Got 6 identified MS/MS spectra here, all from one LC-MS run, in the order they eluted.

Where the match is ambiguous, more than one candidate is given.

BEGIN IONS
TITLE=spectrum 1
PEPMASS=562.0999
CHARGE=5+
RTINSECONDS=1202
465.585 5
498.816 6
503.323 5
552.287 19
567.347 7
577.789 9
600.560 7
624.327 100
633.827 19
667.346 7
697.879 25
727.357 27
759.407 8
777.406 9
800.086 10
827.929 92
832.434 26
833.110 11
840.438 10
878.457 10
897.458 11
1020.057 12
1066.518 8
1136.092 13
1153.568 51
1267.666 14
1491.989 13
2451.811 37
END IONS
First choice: AAGIPKAC[Carbamidomethyl]GVNIPYKISTSTNC[Carbamidomethyl]KTVR - 0.90
Chemical formula: C120H204N36O37S2
Calculated mass: 2805.4630 Da
Explained intensity: 44%
Cleavages seen: 8 of 25
Measured neutral mass: 2805.463 Da
Peaks accounted for: 503.323: y4, 777.406: y6, 878.457: y7, 1066.518: y9, 1153.568: y10, 633.827: y11^2+, 697.879: y12^2+, 465.585: y12^3+, 827.929: y14^2+, 552.287: y14^3+, 759.407: y6-H2O

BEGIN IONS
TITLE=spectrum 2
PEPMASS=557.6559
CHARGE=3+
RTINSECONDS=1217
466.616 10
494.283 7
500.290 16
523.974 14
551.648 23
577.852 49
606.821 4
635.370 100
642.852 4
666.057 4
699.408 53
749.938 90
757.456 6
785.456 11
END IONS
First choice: TATKDAGRIAGLEVLR - 0.90
Chemical formula: C71H127N23O23
Calculated mass: 1669.9475 Da
Explained intensity: 90%
Cleavages seen: 7 of 15
Measured neutral mass: 1669.946 Da
Peaks accounted for: 757.456: y7, 577.852: y11^2+, 635.370: y12^2+, 699.408: y13^2+, 749.938: y14^2+, 785.456: y15^2+, 523.974: y15^3+, 642.852: b13^2+, 551.648: parent-H2O^3+

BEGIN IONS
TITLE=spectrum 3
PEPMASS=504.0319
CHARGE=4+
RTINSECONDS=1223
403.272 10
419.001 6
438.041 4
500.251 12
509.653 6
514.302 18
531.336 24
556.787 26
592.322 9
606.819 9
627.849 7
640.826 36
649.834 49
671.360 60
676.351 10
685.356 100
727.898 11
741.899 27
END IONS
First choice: DREIELRAEVSAIQAKGK - 0.90
Chemical formula: C85H149N27O29
Calculated mass: 2012.1015 Da
Explained intensity: 65%
Cleavages seen: 5 of 17
From protein: Chaperone protein ClpC1, chloroplastic (CLPC1, Q9FI56)
Position in protein: 538-555
Taxon: Arabidopsis thaliana
Measured neutral mass: 2012.098 Da
Peaks accounted for: 403.272: y4, 556.787: b9^2+, 649.834: b11^2+, 685.356: b12^2+, 741.899: b13^2+, 514.302: y5-NH3, 640.826: b11-H2O^2+, 676.351: b12-H2O^2+

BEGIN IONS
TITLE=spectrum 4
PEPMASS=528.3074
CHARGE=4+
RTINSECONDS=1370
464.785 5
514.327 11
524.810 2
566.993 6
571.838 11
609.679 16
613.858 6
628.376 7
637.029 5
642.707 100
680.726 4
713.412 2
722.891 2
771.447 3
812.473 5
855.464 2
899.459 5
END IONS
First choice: AIVERASQLDVVVTNRLAR - 0.90
Chemical formula: C90H160N30O28
Calculated mass: 2109.2018 Da
Explained intensity: 85%
Cleavages seen: 7 of 18
From protein: Large ribosomal subunit protein eL32z (RPL32A, P49211)
Position in protein: 108-126
Taxon: Arabidopsis thaliana
Measured neutral mass: 2109.200 Da
Peaks accounted for: 464.785: y8^2+, 514.327: y9^2+, 571.838: y10^2+, 628.376: y11^2+, 771.447: y14^2+, 609.679: y16^3+, 642.707: y17^3+, 855.464: b8, 713.412: y6-NH3, 812.473: y7-NH3

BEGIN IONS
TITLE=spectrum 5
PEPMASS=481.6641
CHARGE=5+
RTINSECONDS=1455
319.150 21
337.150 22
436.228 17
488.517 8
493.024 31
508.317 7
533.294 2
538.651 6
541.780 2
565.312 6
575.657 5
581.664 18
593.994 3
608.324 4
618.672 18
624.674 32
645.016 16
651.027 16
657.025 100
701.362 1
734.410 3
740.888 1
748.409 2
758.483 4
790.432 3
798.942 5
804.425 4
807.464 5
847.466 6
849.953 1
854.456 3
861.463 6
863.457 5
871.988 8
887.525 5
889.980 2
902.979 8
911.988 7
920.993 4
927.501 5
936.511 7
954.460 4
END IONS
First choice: HAQVPEEARELEKELRQITK - 0.90
Chemical formula: C103H174N32O34
Calculated mass: 2403.2870 Da
Explained intensity: 55%
Cleavages seen: 7 of 19
From protein: Chaperone protein ClpC1, chloroplastic (CLPC1, Q9FI56)
Position in protein: 500-519
Taxon: Arabidopsis thaliana
Measured neutral mass: 2403.284 Da
Peaks accounted for: 758.483: y6, 887.525: y7, 508.317: y8^2+, 807.464: y13^2+, 538.651: y13^3+, 871.988: y14^2+, 581.664: y14^3+, 936.511: y15^2+, 624.674: y15^3+, 657.025: y16^3+, 436.228: b4, 798.942: y13-NH3^2+, 927.501: y15-H2O^2+, 319.150: b3-H2O

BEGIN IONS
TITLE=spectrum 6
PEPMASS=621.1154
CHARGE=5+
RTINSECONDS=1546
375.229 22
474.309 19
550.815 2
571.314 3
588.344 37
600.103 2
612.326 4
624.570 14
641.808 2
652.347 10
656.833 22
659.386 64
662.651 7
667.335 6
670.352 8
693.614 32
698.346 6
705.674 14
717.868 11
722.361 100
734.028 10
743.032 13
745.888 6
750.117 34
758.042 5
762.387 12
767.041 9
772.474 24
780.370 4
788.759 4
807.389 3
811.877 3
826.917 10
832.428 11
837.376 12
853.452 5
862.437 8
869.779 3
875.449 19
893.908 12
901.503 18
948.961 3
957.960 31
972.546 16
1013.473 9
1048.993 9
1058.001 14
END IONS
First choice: SQDFEMAGSHRDREIELKAEIANVLSR - 0.90
Chemical formula: C130H213N41O45S
Calculated mass: 3100.5360 Da
Explained intensity: 34%
Cleavages seen: 11 of 26
Measured neutral mass: 3100.541 Da
Peaks accounted for: 375.229: y3, 474.309: y4, 588.344: y5, 659.386: y6, 772.474: y7, 901.503: y8, 972.546: y9, 550.815: y10^2+, 788.759: y21^3+, 832.428: y22^3+, 875.449: y23^3+, 571.314: y5-NH3

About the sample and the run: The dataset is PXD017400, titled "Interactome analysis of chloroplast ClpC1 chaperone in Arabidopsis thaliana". This one is from Arabidopsis thaliana. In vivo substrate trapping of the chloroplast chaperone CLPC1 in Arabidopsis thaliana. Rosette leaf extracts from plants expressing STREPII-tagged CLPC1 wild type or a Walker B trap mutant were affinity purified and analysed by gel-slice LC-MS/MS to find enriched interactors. Sample conditions: material: rosette leaf, StrepTactin affinity eluate. Digestion: trypsin. The data come from Q Exactive.